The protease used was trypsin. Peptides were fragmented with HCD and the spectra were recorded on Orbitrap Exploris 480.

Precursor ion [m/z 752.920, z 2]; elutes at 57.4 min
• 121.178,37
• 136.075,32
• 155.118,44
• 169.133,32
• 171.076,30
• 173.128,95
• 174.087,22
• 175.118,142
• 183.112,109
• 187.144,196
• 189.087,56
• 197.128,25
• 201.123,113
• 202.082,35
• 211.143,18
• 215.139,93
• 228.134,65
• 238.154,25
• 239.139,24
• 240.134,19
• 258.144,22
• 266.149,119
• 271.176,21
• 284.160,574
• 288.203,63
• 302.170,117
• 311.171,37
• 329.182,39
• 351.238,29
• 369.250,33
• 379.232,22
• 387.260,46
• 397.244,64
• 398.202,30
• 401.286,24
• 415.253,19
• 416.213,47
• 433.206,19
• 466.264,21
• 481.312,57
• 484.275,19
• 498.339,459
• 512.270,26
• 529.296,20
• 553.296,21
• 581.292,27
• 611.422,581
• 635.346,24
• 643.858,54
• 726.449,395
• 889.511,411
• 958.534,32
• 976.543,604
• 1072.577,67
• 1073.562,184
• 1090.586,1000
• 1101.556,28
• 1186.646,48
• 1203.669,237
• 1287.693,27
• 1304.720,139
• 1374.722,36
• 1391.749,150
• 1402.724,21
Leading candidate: ISTLNSYDLPILR, confident
Modifications: none
Chemical formula: C68H113N17O21
Matched intensity: 91%
Cleavages seen: 12 of 12
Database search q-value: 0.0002
Order not fixed by the main ion series: none
Marked peaks: 136.075: immonium Y, 171.076: internal ST-H2O, 173.128: a(2), 174.087: internal NS-CO, 175.118: y(1), 183.112: b(2)-H2O, 187.144: internal TL-CO, 189.087: internal ST, 197.128: internal TL-H2O, 201.123: b(2), 202.082: internal NS, 211.143: internal LP, 215.139: internal TL, 228.134: internal LN, 271.176: y(2)-NH3, 284.160: b(3)-H2O, 288.203: y(2), 302.170: b(3), 311.171: internal TLN-H2O, 329.182: internal TLN, 387.260: a(4), 397.244: b(4)-H2O, 401.286: y(3), 415.253: b(4), 416.213: internal STLN, 481.312: y(4)-NH3, 498.339: y(4), 512.270: b(5)-NH3, 529.296: b(5), 611.422: y(5), 643.858: y(11)-H2O 2+, 726.449: y(6), 889.511: y(7), 958.534: y(8)-H2O, 976.543: y(8), 1072.577: y(9)-H2O, 1073.562: y(9)-NH3, 1090.586: y(9), 1186.646: y(10)-NH3, 1203.669: y(10), 1287.693: y(11)-NH3, 1304.720: y(11), 1374.722: y(12)-NH3, 1391.749: y(12)